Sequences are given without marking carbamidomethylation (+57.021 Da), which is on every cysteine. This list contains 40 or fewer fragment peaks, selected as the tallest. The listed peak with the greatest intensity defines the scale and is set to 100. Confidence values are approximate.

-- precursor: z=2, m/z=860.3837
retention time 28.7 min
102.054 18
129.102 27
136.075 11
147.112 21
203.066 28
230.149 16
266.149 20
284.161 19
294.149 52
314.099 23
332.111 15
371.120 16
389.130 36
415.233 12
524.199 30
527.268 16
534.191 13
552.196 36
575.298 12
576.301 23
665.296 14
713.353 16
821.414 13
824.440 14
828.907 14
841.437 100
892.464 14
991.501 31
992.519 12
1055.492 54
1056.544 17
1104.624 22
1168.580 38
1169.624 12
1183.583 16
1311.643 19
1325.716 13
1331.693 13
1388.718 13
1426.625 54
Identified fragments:
147.11 y1 +K
294.15 y2 +M[+15.9949]
665.30 y6
1168.58 y10
203.07 b2 +DS
332.11 b3 +E
389.13 b4 +G
552.20 b5 +Y
1055.49 b9
1426.63 b13
129.10 y1-H2O
230.15 y2-CH4SO
991.50 y9-CH4SO
314.10 b3-H2O
371.12 b4-H2O
534.19 b5-H2O
524.20 a5
102.05 immonium E
136.08 immonium Y
Plausible peptides:
1. DSEGYIYARGAQDM[+15.9949]K (99%)
Modified residues: oxidation on M14 | Calculated monoisotopic mass: 1718.7570 Da | Mass error: -2.4 ppm | Bonds covered: 7 of 14 | Organism: Homo sapiens | Stretches of unproven order: D1-S2, I6-R9, G10-D13

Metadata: Species of origin: Homo sapiens. Enzymatic digestion was performed using trypsin. Fragmentation was done with HCD.